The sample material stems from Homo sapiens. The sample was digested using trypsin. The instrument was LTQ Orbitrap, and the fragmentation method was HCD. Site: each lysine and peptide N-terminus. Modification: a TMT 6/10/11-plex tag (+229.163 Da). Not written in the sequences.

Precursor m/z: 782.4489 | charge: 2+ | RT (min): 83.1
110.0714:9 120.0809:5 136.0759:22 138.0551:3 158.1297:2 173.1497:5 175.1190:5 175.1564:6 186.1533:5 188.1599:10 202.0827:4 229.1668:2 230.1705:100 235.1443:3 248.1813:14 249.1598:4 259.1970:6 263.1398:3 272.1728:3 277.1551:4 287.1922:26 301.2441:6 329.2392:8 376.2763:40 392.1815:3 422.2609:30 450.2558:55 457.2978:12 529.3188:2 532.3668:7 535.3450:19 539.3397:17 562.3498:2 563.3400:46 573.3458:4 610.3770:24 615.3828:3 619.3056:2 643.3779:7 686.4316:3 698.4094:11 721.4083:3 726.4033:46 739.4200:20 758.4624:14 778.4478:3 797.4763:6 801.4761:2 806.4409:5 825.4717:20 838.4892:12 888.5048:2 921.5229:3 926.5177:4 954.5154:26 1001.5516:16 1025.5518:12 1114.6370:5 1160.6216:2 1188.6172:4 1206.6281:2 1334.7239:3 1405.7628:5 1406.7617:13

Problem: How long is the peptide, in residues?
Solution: Length: 9 residues.

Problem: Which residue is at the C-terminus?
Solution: The residue is lysine (K).

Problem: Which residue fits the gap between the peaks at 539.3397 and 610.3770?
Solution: The gap equals 71.0373 and corresponds to alanine (A), which has a residue mass of 71.0371.

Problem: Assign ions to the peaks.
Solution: 230.17 (intact tag); 450.26 (b2); 563.34 (b3); 726.40 (b4); 376.28 (y1); 422.26 (a2); 954.52 (b6); 287.19 (b1); 610.38 (y3); 136.08 (Imm-Y); 825.47 (b5); 739.42 (y4); 535.35 (a3); 539.34 (y2); 1001.55 (y6); 838.49 (y5); 1025.55 (b7); 698.41 (a4); 797.48 (a5); 259.20 (a1); 1114.64 (y7); 249.16 (internal YI-CO); 1188.62 (b8); 277.16 (internal YI); 926.52 (a6); 721.41 (y4-H2O); 263.14 (internal YV); 392.18 (internal YVE); 235.14 (internal YV-CO); 1160.62 (a8)

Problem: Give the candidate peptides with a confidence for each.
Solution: GYIYVEAYK
Posterior probability: 0.99